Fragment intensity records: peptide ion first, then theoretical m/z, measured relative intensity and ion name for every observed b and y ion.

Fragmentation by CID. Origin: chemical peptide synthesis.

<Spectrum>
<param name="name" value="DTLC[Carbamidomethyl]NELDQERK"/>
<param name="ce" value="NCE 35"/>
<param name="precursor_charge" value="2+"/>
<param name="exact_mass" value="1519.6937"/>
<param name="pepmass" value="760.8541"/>
<mass>303.214 330.166 394.717 432.257 490.197 516.259 560.315 596.275 604.240 652.817 675.342 687.801 703.341 733.282 788.426 846.366 917.469 961.393 1031.512 1089.452 1191.542 1218.494 1304.626 1374.595</mass>
<RelativeIntensity>19 3 1 17 9 4 100 34 6 42 32 21 90 33 34 7 13 19 33 2 28 11 2 8</RelativeIntensity>
<label>"y2" "b3" "y6^2" "y3" "b4" "y8^2" "y4" "y9^2" "b5" "y10^2" "y5" "b11^2" "y11^2" "b6" "y6" "b7" "y7" "b8" "y8" "b9" "y9" "b10" "y10" "b11"</label>
</Spectrum>

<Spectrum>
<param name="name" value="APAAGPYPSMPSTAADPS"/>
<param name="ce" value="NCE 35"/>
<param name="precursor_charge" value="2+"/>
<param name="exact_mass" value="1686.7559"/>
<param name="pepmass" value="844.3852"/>
<mass>311.171 318.130 389.167 460.204 561.251 628.309 725.362 745.336 812.394 876.377 943.434 1040.487 1060.462 1127.519 1228.567 1299.604 1370.641 1377.599 1448.636 1485.668</mass>
<RelativeIntensity>2 8 2 2 8 21 4 46 7 5 66 2 20 15 5 9 30 5 1 100</RelativeIntensity>
<label>"b4" "y3" "y4" "y5" "y6" "b7" "b8" "y8" "b9" "y9" "b10" "b11" "y11" "b12" "b13" "b14" "b15" "y14" "y15" "b16"</label>
</Spectrum>

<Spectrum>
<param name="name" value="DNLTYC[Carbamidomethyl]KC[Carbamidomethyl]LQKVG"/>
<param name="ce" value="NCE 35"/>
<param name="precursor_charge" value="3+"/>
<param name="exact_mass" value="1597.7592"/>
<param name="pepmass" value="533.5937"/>
<mass>230.077 272.676 303.203 343.161 416.739 431.261 444.209 448.203 496.754 544.345 578.286 584.760 607.272 628.810 648.789 685.352 704.376 712.837 742.373 762.371 767.303</mass>
<RelativeIntensity>24 1 3 11 6 11 8 4 23 4 49 5 1 86 3 100 11 6 2 14 1</RelativeIntensity>
<label>"b2" "y5^2" "y3" "b3" "y7^2" "y4" "b4" "b7^2" "y8^2" "y5" "y9^2" "b9^2" "b5" "y10^2" "b10^2" "y11^2" "y6" "b11^2" "y12^2" "b12^2" "b6"</label>
</Spectrum>

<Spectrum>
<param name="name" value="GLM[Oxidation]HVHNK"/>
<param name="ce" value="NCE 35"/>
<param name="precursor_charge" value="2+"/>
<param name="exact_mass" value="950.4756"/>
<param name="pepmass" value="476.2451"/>
<mass>147.113 171.113 228.107 249.145 261.156 317.675 318.148 346.171 391.192 398.215 403.192 447.734 455.207 497.283 554.276 634.342 691.334 781.377 805.377</mass>
<RelativeIntensity>5 6 2 1 20 4 4 2 58 100 15 71 33 20 33 34 34 8 19</RelativeIntensity>
<label>"y1" "b2" "b4^2" "y4^2" "y2" "y5^2" "b3" "b6^2" "y6^2" "y3" "b7^2" "y7^2" "b4" "y4" "b5" "y5" "b6" "y6" "b7"</label>
</Spectrum>

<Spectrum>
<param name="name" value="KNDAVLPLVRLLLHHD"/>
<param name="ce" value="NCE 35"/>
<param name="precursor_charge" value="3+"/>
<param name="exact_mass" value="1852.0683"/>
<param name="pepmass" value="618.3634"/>
<mass>243.145 271.104 358.172 408.163 429.209 452.262 475.787 501.796 521.247 528.278 553.838 606.864 610.380 634.331 641.362 663.406 666.922 712.940 723.464 738.414 747.415 748.459 791.993 805.972 851.499 860.523 862.994 903.516 1002.584 1212.721</mass>
<RelativeIntensity>2 14 5 5 2 1 1 3 4 10 7 21 11 2 3 13 5 16 8 1 3 28 75 33 2 10 100 1 1 5</RelativeIntensity>
<label>"b2" "y2" "b3" "y3" "b4" "y7^2" "b9^2" "y8^2" "y4" "b5" "b10^2" "y10^2" "b11^2" "y5" "b6" "y11^2" "b12^2" "y12^2" "b13^2" "b7" "y6" "y13^2" "b14^2" "y14^2" "b8" "b15^2" "y15^2" "y7" "y8" "y10"</label>
</Spectrum>

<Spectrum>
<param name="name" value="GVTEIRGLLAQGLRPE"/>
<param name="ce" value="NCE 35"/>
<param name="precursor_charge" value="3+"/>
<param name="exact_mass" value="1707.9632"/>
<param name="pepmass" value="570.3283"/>
<mass>245.113 350.193 385.711 387.187 401.214 413.743 442.253 470.285 498.795 500.271 505.803 514.298 527.306 598.343 605.357 654.885 656.373 661.899 699.378 726.420 732.936 770.416 776.944 826.478 883.500 939.562 1010.599</mass>
<RelativeIntensity>21 5 11 2 14 8 10 9 5 2 31 13 4 16 3 21 8 3 19 4 100 9 23 10 6 10 4</RelativeIntensity>
<label>"y2" "y6^2" "y7^2" "b4" "y3" "b8^2" "y8^2" "b9^2" "y9^2" "b5" "b10^2" "y4" "y10^2" "b12^2" "y11^2" "b13^2" "b6" "y12^2" "y6" "y13^2" "b14^2" "y7" "y14^2" "b8" "y8" "b9" "b10"</label>
</Spectrum>

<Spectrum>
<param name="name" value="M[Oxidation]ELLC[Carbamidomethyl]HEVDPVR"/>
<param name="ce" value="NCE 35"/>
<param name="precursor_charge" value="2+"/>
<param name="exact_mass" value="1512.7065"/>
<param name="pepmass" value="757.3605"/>
<mass>277.085 357.693 371.240 390.169 486.267 503.253 506.237 562.779 585.336 619.322 663.284 714.378 800.343 851.437 929.386 1011.468 1028.454 1124.552 1143.481 1237.636 1339.602</mass>
<RelativeIntensity>4 1 100 14 11 3 2 3 9 17 3 15 6 22 8 27 11 16 86 5 4</RelativeIntensity>
<label>"b2" "y6^2" "y3" "b3" "y4" "b4" "y8^2" "y9^2" "y5" "y10^2" "b5" "y6" "b6" "y7" "b7" "y8" "b8" "y9" "b9" "y10" "b11"</label>
</Spectrum>

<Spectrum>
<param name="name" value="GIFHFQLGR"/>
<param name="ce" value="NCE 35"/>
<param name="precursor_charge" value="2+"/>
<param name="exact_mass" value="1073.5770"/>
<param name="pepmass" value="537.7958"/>
<mass>171.113 175.119 232.140 318.181 345.224 379.209 452.743 455.240 473.283 509.285 602.309 620.352 730.367 757.410 843.451 900.473 904.479</mass>
<RelativeIntensity>1 2 6 2 10 67 97 21 31 4 14 100 7 41 7 3 18</RelativeIntensity>
<label>"b2" "y1" "y2" "b3" "y3" "y6^2" "y7^2" "b4" "y4" "y8^2" "b5" "y5" "b6" "y6" "b7" "b8" "y7"</label>
</Spectrum>

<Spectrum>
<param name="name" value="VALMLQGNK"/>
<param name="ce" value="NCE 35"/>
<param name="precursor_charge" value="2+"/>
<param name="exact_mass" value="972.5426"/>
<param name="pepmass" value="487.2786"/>
<mass>147.113 171.113 261.156 284.197 318.177 345.684 402.226 415.237 437.744 446.236 528.321 559.320 656.380 690.360 713.401 803.444 827.444 874.482</mass>
<RelativeIntensity>5 29 5 31 23 2 100 30 16 28 29 56 37 62 5 99 12 11</RelativeIntensity>
<label>"y1" "b2" "y2" "b3" "y3" "y6^2" "y7^2" "b4" "y8^2" "y4" "b5" "y5" "b6" "y6" "b7" "y7" "b8" "y8"</label>
</Spectrum>

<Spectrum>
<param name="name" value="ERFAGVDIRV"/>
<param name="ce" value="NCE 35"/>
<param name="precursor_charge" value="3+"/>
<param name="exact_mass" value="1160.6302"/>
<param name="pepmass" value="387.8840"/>
<mass>194.139 251.653 252.632 274.187 281.143 301.187 329.698 330.677 365.216 444.732 502.298 504.257 522.783 561.278 601.367 658.388 660.346</mass>
<RelativeIntensity>1 30 6 9 1 12 4 43 1 2 100 7 4 14 2 2 8</RelativeIntensity>
<label>"y3^2" "y4^2" "b4^2" "y2" "b5^2" "y5^2" "y6^2" "b6^2" "y7^2" "b8^2" "y4" "b4" "b9^2" "b5" "y5" "y6" "b6"</label>
</Spectrum>

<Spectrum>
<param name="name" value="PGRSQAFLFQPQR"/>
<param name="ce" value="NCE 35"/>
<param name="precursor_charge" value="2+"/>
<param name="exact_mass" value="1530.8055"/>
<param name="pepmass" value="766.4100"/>
<mass>303.178 311.183 372.693 398.215 400.230 429.235 502.769 526.273 528.289 566.799 597.310 611.322 615.325 675.357 679.354 689.373 717.884 744.379 788.441 857.463 935.510 1004.531 1006.547 1132.590 1134.605 1221.637 1229.643 1357.701</mass>
<RelativeIntensity>2 12 1 6 34 2 3 7 15 3 8 1 2 35 6 16 14 37 32 24 37 31 37 100 21 49 4 27</RelativeIntensity>
<label>"y2" "b3" "b7^2" "b4" "y3" "b8^2" "b9^2" "b5" "y4" "b10^2" "b6" "y10^2" "b11^2" "y5" "b12^2" "y11^2" "y12^2" "b7" "y6" "b8" "y7" "b9" "y8" "b10" "y9" "y10" "b11" "b12"</label>
</Spectrum>